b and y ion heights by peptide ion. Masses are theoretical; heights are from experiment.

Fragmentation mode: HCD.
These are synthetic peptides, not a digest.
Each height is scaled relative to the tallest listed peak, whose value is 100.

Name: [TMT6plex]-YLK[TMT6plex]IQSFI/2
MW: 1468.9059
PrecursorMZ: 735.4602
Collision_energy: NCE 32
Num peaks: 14
132.102 2 y1
279.170 4 y2
393.234 29 b1
488.833 38 b4^2
506.318 14 b2
552.863 99 b5^2
596.379 100 b6^2
669.913 97 b7^2
863.576 10 b3
964.603 13 y6
976.660 10 b4
1077.687 16 y7
1104.718 4 b5
1191.750 3 b6

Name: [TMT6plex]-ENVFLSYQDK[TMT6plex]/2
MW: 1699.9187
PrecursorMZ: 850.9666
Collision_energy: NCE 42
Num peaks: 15
359.213 55 b1
376.276 70 y1
473.256 100 b2
491.303 16 y2
572.324 64 b3
619.361 14 y3
719.393 56 b4
782.425 11 y4
832.477 20 b5
869.457 13 y5
919.509 10 b6
982.541 6 y6
1129.609 6 y7
1228.677 1 y8
1325.657 2 b9

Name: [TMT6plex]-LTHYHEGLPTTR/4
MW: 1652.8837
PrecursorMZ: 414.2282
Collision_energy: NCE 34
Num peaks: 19
175.119 17 y1
237.637 40 y4^2
276.167 15 y2
291.184 6 b3^2
294.499 3 b5^3
337.513 9 b6^3
343.254 8 b1
356.521 23 b7^3
372.716 3 b4^2
377.214 53 y3
441.245 34 b5^2
444.302 14 b2
474.267 84 y4
505.766 26 b6^2
534.277 100 b7^2
581.361 31 b3
590.819 4 b8^2
644.373 1 y6
744.424 31 b4

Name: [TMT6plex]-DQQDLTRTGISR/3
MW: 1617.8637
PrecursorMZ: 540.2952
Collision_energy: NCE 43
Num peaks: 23
175.119 73 y1
262.151 14 y2
345.197 54 b1
375.235 5 y3
395.730 8 y7^2
432.257 34 y4
452.272 100 y8^2
473.256 39 b2
509.786 5 y9^2
533.304 48 y5
543.791 7 b7^2
573.815 4 y10^2
594.315 3 b8^2
601.314 19 b3
622.825 18 b9^2
637.844 28 y11^2
679.367 6 b10^2
716.341 81 b4
722.883 8 b11^2
829.425 7 b5
930.473 3 b6
1086.574 1 b7
1244.643 1 b9

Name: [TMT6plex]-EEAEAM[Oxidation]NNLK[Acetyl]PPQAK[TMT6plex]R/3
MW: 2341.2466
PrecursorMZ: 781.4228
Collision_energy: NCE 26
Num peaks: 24
175.119 8 y1
359.213 9 b1
414.766 3 y5^2
463.293 100 y6^2
488.255 12 b2
548.345 16 y7^2
559.292 3 b3
604.887 8 y8^2
661.909 24 y9^2
688.335 13 b4
709.345 6 b10^2
718.930 9 y10^2
759.372 12 b5
827.967 13 y12^2
892.488 3 y13^2
906.408 9 b6
925.578 85 y6
928.007 7 y14^2
992.528 4 y15^2
1084.575 6 b15^2
1095.684 9 y7
1134.494 4 b8
1247.578 5 b9
1417.683 8 b10